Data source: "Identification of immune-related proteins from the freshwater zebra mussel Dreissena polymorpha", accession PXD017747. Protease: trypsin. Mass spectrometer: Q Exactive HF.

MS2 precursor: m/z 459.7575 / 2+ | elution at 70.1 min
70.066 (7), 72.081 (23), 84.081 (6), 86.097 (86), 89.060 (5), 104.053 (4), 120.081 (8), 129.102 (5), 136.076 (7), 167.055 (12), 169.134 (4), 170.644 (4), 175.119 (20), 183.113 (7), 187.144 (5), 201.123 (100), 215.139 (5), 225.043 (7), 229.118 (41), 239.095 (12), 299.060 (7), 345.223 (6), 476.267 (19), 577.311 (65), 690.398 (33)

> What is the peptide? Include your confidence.
DLLTMAVR
Estimated confidence: 99%

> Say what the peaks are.
72.081 -> immonium V, 86.097 -> immonium L/I, 104.053 -> immonium M, 175.119 -> y1, 187.144 -> LT-CO internal, 201.123 -> a2, 215.139 -> LT internal, 229.118 -> b2, 345.223 -> y3, 476.267 -> y4, 577.311 -> y5, 690.398 -> y6